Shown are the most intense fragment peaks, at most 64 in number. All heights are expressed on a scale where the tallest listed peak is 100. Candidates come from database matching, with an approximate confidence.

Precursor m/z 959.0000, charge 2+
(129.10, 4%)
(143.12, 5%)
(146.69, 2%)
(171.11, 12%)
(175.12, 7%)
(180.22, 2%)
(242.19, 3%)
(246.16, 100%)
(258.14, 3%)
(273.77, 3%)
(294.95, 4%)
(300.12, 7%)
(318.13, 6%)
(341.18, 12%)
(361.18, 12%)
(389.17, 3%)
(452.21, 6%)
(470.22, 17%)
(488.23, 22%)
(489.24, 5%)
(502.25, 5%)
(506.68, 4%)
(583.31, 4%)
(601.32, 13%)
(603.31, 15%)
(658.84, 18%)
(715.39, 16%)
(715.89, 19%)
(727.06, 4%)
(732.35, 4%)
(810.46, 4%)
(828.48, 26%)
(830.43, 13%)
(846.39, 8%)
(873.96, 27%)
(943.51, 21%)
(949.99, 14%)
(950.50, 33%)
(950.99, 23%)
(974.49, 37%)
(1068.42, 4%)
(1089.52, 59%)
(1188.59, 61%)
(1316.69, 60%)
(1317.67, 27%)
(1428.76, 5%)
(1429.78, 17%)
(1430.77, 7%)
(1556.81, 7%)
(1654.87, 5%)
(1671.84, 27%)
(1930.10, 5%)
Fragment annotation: 175.12 [y1], 246.16 [y2], 361.18 [y3], 603.31 [y5], 732.35 [y6], 846.39 [y7], 974.49 [y8], 1089.52 [y9], 1188.59 [y10], 1316.69 [y11], 658.84 [y11++], 1429.78 [y12], 715.39 [y12++], 830.43 [y14++], 873.96 [y15++], 171.11 [b2], 258.14 [b3], 488.23 [b5], 601.32 [b6], 828.48 [b8], 943.51 [b9], 1556.81 [b14], 1671.84 [b15], 341.18 [b4-H2O], 470.22 [b5-H2O], 583.31 [b6-H2O], 143.12 [a2], 949.99 [precursor-H2O++], 950.50 [precursor-NH3++], 242.19 [IK internal], 300.12 [STE-H2O internal], 318.13 [STE internal], 715.89 [y12++ iso1]
Call: AVSTEIKVDKNEIEDAR (prob. 0.99)
PTMs: none
Formula: C80H137N23O31
Calculated monoisotopic mass: 1915.9851 Da
Share of listed intensity explained: 85%
Bonds covered: 13 of 16
From protein: NAD-capped RNA hydrolase NUDT12 (NUDT12, Q9BQG2)
Location: 404-420
Species: Homo sapiens
Neutral mass: 1915.985 Da
Residues whose order the peaks leave open: A1-V2, T4-E5, I13-E14

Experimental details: Source species: Homo sapiens. Acquired with HCD fragmentation.